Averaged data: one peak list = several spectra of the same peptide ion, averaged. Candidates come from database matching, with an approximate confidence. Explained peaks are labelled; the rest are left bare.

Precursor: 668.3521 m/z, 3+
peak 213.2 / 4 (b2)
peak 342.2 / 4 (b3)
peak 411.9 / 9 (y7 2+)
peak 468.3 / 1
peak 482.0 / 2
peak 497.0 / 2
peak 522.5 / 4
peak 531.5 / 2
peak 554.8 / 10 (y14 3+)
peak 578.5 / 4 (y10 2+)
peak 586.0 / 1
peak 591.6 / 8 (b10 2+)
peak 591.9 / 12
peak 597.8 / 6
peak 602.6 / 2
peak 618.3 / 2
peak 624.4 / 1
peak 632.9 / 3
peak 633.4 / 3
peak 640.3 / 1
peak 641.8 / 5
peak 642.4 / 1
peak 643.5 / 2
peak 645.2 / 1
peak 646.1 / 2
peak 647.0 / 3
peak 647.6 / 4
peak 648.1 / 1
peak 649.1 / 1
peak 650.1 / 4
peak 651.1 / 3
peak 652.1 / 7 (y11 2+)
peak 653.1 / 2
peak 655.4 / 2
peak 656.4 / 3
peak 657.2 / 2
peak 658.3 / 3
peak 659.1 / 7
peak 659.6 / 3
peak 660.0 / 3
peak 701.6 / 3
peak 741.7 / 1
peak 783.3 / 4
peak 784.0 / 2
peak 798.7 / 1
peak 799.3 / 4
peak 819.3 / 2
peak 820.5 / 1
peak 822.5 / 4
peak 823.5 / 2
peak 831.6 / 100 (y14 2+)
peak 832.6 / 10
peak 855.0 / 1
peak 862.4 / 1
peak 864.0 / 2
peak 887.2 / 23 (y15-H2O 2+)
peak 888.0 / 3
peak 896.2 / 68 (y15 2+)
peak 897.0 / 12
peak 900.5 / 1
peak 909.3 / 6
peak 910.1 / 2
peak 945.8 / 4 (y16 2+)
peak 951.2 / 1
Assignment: IVEPYVM[Oxidation]YGIPNLHSVR 0.99
Share of listed intensity explained: 60%
Order not fixed by the main ion series: P4-V6, Y8-I10, P11-R17

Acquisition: The biological source of the sample is Schizosaccharomyces pombe. These are CID spectra. Fragment masses are of low resolution, good to about 0.5 m/z.